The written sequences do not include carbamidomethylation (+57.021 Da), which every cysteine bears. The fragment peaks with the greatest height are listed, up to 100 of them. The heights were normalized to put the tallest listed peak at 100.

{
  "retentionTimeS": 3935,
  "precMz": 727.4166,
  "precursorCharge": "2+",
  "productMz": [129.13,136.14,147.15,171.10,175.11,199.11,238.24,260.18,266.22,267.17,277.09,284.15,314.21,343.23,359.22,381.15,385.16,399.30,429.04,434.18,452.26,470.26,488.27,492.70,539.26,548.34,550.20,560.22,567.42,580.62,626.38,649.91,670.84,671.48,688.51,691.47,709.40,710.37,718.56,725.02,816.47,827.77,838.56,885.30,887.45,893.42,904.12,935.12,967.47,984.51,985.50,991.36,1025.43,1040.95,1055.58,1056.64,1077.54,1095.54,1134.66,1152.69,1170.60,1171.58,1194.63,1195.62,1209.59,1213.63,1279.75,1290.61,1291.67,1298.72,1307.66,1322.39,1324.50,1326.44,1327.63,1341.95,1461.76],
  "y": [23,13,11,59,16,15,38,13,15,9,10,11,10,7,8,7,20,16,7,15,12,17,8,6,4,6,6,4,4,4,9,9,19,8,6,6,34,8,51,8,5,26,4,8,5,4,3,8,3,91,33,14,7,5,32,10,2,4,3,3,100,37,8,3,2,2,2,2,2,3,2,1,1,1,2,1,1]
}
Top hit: [+42.0106]-IKDAPAQTVEVLK - fair
Fragment matches: 129.13 y1-18; 147.15 y1; 260.18 y2; 266.22 b2-18; 284.15 b2; 359.22 y3; 381.15 b3-18; 399.30 b3; 434.18 b8^2; 452.26 b4-18; 470.26 b4; 488.27 y4; 492.70 y9^2; 539.26 a5; 548.34 b10^2; 550.20 b5-17; 567.42 b5; 649.91 y12^2; 671.48 y6-17; 688.51 y6; 718.56 prec-18^2; 816.47 y7; 887.45 y8; 967.47 y9-17; 984.51 y9; 985.50 y9 13C; 1055.58 y10; 1056.64 y10 13C; 1077.54 b10-18; 1095.54 b10; 1152.69 y11-18; 1170.60 y11; 1171.58 y11 13C; 1194.63 b11; 1195.62 b11 13C; 1290.61 b12-17; 1291.67 b12-17 13C; 1298.72 y12; 1307.66 b12

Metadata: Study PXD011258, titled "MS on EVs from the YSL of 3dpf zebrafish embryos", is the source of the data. Sample origin: Danio rerio. Sample details: material: extracellular vesicles. Protein cleavage by trypsin. Mass spectrometer LTQ Orbitrap, fragmentation HCD. Fragments were measured at unit resolution, so match them within 0.5 m/z.